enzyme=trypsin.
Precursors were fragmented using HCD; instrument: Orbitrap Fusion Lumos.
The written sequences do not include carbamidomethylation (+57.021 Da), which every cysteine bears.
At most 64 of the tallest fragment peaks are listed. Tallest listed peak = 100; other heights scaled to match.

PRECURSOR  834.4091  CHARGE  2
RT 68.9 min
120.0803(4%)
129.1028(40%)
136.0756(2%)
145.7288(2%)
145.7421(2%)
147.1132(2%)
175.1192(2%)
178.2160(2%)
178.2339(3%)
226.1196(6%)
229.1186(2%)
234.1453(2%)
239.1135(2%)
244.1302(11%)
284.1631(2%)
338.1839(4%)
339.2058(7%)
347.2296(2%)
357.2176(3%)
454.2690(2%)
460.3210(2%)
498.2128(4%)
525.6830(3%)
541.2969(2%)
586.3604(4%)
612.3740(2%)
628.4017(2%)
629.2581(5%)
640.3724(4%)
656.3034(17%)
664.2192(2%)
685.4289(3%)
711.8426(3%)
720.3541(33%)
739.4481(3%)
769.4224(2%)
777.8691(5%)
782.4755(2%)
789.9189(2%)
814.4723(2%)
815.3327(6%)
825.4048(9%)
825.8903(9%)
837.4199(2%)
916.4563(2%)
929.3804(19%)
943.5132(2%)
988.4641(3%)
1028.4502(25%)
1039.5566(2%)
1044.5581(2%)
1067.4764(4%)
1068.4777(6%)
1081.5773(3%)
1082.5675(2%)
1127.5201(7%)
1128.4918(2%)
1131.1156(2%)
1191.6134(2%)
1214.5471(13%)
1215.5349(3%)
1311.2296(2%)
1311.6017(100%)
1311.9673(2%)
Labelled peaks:
175.1192,y1
338.1839,y2
498.2128,y3
629.2581,y4
815.3327,y5
929.3804,y6
1028.4502,y7
1127.5201,y8
1214.5471,y9
1311.6017,y10
656.3034,y10++
720.3541,y11++
777.8691,y12++
229.1186,b2
357.2176,b3
454.2690,b4
541.2969,b5
640.3724,b6
739.4481,b7
1039.5566,b9
711.8426,y11-NH3++
339.2058,b3-H2O
612.3740,a6
825.4048,precursor-H2O++
825.8903,precursor-NH3++
244.1302,int(DK)
284.1631,int(PSV)
136.0756,Imm-Y
Matches:
1. LDKPSVVNWMCYR	secure, 99%
Chemical formula: C74H114N20O20S2; Calculated monoisotopic mass: 1666.7960 Da; Observed mass: 1666.804 Da; Order taken from the database: none